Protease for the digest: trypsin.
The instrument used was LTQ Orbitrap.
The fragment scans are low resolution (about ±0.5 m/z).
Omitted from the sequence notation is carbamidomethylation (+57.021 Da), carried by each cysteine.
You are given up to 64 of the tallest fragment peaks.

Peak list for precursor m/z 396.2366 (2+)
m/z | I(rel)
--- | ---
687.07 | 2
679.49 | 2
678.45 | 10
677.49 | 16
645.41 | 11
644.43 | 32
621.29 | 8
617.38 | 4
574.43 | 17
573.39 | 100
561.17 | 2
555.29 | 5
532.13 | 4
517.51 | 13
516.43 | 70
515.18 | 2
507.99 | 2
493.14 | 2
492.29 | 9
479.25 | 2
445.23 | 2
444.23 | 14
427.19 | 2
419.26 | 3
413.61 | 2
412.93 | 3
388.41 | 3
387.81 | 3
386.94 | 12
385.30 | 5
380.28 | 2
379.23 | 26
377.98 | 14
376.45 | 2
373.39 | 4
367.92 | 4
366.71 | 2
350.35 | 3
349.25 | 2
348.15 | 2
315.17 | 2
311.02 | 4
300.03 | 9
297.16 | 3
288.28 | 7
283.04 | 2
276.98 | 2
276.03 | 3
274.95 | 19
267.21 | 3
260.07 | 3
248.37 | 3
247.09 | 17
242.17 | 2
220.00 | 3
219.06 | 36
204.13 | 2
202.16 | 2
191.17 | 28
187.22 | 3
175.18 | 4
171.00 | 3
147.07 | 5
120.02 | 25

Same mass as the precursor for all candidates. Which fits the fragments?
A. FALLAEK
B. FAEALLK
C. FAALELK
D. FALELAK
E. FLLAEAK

Best fit: B

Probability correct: 0.99
Peak identities:
  147.07 y1
  191.17 a2
  219.06 b2
  373.39 y3
  419.26 b4
  444.23 y4
  445.23 y4+i
  555.29 y5-H2O
  573.39 y5
  574.43 y5+i
  644.43 y6